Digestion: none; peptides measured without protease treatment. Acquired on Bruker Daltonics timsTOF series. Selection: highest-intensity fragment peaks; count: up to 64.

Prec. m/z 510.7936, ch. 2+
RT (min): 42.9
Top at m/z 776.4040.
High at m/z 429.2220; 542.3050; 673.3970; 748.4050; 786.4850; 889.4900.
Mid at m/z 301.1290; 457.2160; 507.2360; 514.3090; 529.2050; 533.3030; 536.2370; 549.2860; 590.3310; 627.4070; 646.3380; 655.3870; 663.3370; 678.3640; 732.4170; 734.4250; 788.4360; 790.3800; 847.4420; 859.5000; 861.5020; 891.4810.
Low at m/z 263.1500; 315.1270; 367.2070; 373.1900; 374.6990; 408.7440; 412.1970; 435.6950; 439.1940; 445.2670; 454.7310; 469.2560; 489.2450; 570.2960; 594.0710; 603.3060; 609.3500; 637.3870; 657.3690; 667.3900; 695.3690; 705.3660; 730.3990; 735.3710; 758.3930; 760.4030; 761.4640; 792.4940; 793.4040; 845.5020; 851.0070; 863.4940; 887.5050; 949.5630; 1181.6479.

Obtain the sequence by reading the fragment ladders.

The precursor m/z of 510.7936 at charge 2+ translates to a neutral mass of 1019.573 Da.

y series, reading in from the C-terminus, initial value water plus a proton (19.018):
y 673.3970: +654.3792 = unidentified residues
y 786.4850: +113.0880 = L/I
y 949.5630: +163.0780 = Y
What remains between the final y ion and the whole peptide (MH+)? 71.02 = A

b ions: N-terminus first, starting mass one proton (1.007):
b 533.3030: +532.2957 = unidentified residues
b 590.3310: +57.0280 = G
b 776.4040: +186.0730 = W
b 889.4900: +113.0860 = L/I
Delta mass, final b ion to full peptide (MH+ minus water): 113.08 = L/I

Across the two ladders, b 533.3030 to the complement of y 673.3970: 185.11 = a gap consistent with G + K

From these steps alone: AYL[185.11]GWLL. Leu and Ile weigh the same, so both are written L.

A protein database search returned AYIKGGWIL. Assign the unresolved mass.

KG accounts for the 185.11 gap (calc. 185.116).
Calculated mass 1019.580 Da; observed 1019.573 Da.

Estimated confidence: almost certain
Peak labels: 301.1290 internal-GGW, 429.2220 internal-KGGW, 533.3030 b5, 590.3310 b6, 673.3970 y6, 748.4050 a7, 758.3930 b7-H2O, 776.4040 b7, 786.4850 y7, 861.5020 a8, 889.4900 b8, 949.5630 y8